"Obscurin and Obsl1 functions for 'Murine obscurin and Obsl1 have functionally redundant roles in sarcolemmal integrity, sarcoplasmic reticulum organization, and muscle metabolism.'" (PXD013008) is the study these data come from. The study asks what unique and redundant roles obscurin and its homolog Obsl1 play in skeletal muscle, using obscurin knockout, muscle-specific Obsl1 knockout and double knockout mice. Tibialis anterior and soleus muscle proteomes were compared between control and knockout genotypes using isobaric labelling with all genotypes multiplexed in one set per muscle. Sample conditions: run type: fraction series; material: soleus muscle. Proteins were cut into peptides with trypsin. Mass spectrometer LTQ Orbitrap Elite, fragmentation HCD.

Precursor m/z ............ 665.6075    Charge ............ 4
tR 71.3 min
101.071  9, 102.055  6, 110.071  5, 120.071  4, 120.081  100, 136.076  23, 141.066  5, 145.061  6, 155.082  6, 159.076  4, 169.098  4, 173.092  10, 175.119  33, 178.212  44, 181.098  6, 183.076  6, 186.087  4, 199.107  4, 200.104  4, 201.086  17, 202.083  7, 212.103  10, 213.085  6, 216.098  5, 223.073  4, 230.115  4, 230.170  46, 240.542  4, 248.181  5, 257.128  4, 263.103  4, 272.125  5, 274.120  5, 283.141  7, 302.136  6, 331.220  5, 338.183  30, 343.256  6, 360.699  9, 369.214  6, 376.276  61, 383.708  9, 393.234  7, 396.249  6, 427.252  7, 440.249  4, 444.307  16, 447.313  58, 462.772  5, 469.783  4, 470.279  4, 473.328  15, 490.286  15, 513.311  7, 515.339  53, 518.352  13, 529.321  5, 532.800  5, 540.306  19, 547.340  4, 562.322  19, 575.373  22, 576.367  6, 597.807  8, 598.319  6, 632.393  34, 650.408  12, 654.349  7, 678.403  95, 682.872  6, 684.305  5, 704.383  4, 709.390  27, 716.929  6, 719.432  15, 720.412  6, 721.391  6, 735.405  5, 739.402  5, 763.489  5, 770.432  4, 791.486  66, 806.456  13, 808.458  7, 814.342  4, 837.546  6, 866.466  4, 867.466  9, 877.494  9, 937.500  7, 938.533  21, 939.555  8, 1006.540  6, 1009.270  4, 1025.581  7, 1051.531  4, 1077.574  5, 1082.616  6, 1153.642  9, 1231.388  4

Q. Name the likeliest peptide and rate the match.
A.
1. [+229.1629]-TLAYLFSGAQTAEAEASSGGAAK[+229.1629]	0.99

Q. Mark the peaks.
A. F immonium 120.081, b4 678.403, b5 791.486, y1 376.276, y2 447.313, b3 515.339, intact tag 230.170, y5 632.393, Y immonium 136.076, y4 575.373, int. AE 201.086, b2 444.307, y6 719.432, y3 518.352, y7 806.456, a4 650.408, int. QT-H2O 212.103, int. TA 173.092, y8 877.494, Q immonium 101.071, b9 1153.642, b7 1025.581, int. SGG 202.083, int. TAE 302.136, b8 1082.616, int. AE-H2O 183.076, int. SG 145.061, y9 1006.540, E immonium 102.055, int. TA-H2O 155.082, int. SGA 216.098, int. AS-H2O 141.066, a5 763.489, b1 331.220, y10 1077.574, int. AEA 272.125, int. AS 159.076, int. QT 230.115, int. AQ 200.104, int. GGA 186.087